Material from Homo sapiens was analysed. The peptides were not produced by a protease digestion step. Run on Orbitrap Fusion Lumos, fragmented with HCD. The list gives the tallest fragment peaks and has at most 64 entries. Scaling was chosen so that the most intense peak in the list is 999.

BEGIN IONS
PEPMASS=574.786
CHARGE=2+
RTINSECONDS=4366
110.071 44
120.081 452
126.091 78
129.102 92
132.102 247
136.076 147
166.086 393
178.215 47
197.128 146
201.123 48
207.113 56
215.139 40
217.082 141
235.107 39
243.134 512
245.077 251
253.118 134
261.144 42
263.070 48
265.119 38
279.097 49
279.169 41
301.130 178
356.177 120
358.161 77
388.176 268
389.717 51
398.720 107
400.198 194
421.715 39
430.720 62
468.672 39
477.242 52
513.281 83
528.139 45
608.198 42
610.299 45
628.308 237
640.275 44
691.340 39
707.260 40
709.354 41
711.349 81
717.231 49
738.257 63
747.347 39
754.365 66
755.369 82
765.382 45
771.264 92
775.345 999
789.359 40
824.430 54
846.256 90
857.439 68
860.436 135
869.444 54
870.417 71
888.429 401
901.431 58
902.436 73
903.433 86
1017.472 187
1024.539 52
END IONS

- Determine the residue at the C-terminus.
  Leucine or isoleucine, L/I.

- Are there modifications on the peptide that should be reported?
  Yes, it bears oxidation on M6.

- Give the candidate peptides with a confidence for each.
  * YHVLDM(+15.99)IEL (0.99)

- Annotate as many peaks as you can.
  y1 = 132.10, y2 = 261.14, b2 = 301.13, b3 = 400.20, b4 = 513.28, b5 = 628.31, b6 = 775.35, b6(2+) = 388.18, b7 = 888.43, b8 = 1017.47, y2-H2O = 243.13, b5-H2O = 610.30, b6-CH4SO = 711.35, b7-CH4SO = 824.43, b7-H2O = 870.42, a6 = 747.35, a7 = 860.44, int DM(+15.99) = 263.07, immonium H = 110.07, immonium Y = 136.08

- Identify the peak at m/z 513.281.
  You are looking at b4 at m/z 513.281, which corresponds to the first 4 residues (YHVL), charge 1+.

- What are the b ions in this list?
  b2, b3, b4, b5, b6, b7 and b8.

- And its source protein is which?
  Ribosome production factor 2 homolog (RPF2, Q9H7B2), residues 111 to 119.

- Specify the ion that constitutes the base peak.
  Identity of m/z 775.345: b6 - the first 6 residues (YHVLDM), charge 1+.